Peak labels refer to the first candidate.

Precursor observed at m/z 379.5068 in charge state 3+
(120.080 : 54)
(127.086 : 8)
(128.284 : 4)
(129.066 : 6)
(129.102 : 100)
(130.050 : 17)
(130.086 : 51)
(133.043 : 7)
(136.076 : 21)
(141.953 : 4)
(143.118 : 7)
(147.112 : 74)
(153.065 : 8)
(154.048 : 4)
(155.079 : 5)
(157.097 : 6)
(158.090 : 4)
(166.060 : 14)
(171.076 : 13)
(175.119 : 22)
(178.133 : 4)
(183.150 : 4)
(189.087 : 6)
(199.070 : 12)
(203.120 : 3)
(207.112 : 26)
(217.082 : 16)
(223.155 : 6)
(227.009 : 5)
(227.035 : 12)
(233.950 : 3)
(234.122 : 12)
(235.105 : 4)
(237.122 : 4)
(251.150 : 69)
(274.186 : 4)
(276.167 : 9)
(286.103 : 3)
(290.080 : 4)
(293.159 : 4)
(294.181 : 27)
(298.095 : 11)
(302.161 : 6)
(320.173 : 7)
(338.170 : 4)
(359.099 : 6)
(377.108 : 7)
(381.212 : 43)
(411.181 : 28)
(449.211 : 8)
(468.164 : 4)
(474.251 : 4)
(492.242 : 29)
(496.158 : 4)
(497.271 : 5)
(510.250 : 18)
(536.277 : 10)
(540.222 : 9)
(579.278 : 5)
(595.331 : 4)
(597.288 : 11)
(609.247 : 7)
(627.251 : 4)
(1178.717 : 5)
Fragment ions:
| m/z | ion |
|---|---|
| 147.11 | y1 |
| 294.18 | y2 |
| 381.21 | y3 |
| 510.25 | y4 |
| 597.29 | y5 |
| 251.15 | b2 |
| 411.18 | b3 |
| 540.22 | b4 |
| 627.25 | b5 |
| 129.10 | y1-H2O |
| 130.09 | y1-NH3 |
| 276.17 | y2-H2O |
| 492.24 | y4-H2O |
| 579.28 | y5-H2O |
| 609.25 | b5-H2O |
| 223.16 | a2 |
| 189.09 | internal ES-CO |
| 199.07 | internal ES-H2O |
| 207.11 | internal SF-CO |
| 217.08 | internal ES |
| 235.11 | internal SF |
| 290.08 | internal C[Carbamidomethyl]E |
| 298.10 | internal HC[Carbamidomethyl] |
| 120.08 | imm. F |
| 133.04 | imm. C(cam) |
Putative IDs:
* LHC[Carbamidomethyl]ESESFK | 0.99
Formula: C48H73N13O17S | Error: +1.5 ppm | Matched intensity: 70% | Backbone bonds with an ion: 7 of 8 | Source protein: DNA-directed RNA polymerases I, II, and III subunit RPABC3 (POLR2H, P52434)

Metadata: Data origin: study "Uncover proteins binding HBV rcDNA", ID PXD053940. The sample originates from Homo sapiens. Sample details: strain: HepG2-NTCP-K7; material: cell extract; time: 5 min; extract: streptavidin bead pull-down, urea elution. Enzymatic digestion was performed using trypsin. Mass spectrometer Orbitrap Exploris 480, fragmentation HCD.